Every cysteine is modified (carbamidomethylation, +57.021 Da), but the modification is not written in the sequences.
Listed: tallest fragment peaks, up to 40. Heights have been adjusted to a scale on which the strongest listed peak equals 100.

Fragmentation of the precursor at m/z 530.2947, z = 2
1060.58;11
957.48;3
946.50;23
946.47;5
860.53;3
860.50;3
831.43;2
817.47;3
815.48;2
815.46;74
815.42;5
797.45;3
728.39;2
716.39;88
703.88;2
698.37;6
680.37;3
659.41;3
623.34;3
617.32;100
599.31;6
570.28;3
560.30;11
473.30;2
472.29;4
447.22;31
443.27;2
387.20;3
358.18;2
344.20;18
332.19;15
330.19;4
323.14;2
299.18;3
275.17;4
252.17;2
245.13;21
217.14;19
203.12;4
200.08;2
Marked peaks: b2 at 245.13, y3 at 275.17, y4 at 332.19, b3 at 344.20, internal MVVG at 387.20, y5 at 447.22, y6 at 560.30, y7 at 617.32, y8 at 716.39, b7 at 728.39, y9 at 815.46, y10 at 946.50
What it could be:
#1 IMVVGLN[Deamidated]GAGK (secure, 99%)
Mods: deamidation on N7
Molecular formula: C46H82N12O14S
Theoretical neutral mass: 1058.5794 Da
Mass error: -4.3 ppm
Intensity explained: 78%
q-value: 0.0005
From protein: Signal recognition particle protein (ffh, B2UPS9)
Organism: Akkermansia muciniphila
Observed mass: 1058.575 Da

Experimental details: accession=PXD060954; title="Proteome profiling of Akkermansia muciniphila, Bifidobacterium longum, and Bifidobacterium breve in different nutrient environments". Taxon: Akkermansia muciniphila ATCC BAA-835. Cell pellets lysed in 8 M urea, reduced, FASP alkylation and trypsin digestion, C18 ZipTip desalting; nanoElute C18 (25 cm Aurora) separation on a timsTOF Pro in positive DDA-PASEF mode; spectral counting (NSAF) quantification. Sample details: strain: ATCC BAA-835; treatment: monoculture; medium: BHI base medium; material: cell pellet; time: 24 h. Digestion of the proteins employed trypsin. Instrument | timsTOF Pro.